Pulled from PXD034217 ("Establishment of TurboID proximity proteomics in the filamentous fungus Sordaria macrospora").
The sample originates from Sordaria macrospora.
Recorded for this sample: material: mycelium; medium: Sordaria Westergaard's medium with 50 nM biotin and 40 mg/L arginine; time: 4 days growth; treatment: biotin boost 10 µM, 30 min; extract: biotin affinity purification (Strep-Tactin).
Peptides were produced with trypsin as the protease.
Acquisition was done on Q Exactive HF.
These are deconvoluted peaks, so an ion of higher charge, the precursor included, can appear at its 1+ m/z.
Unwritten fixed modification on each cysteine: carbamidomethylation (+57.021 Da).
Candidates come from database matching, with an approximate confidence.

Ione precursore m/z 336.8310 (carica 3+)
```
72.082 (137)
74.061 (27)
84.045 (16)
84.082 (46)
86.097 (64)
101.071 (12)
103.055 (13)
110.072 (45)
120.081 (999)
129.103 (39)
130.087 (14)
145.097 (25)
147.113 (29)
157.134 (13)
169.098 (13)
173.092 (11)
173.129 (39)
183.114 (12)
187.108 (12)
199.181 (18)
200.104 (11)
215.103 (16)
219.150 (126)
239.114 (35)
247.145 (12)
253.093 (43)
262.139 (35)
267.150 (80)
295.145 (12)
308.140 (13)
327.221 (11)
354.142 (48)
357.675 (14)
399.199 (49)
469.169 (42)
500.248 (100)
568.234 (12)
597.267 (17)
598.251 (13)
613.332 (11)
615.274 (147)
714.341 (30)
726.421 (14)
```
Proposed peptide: FFVDTHDK (0.99)
Modified residues: none | Chemical formula: C47H65N11O14 | Calculated mass: 1007.4712 Da | Precursor mass error: -0.1 ppm | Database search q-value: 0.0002 | Residues whose order the peaks leave open: none
Peak assignments: 72.082 Imm-V | 74.061 y1 2+ | 84.082 Imm-K-NH3 | 110.072 Imm-H | 120.081 Imm-F | 129.103 y1-H2O | 130.087 y1-NH3 | 147.113 y1 | 187.108 internal VD-CO | 200.104 y3 2+ | 215.103 internal VD | 219.150 internal FV-CO | 239.114 internal TH | 247.145 internal FV | 253.093 internal HD | 262.139 y2 | 267.150 a2 | 295.145 b2 | 308.140 y5 2+ | 354.142 internal DTH | 357.675 y6 2+ | 399.199 y3 | 469.169 internal DTHD | 500.248 y4 | 597.267 y5-H2O | 598.251 y5-NH3 | 615.274 y5 | 714.341 y6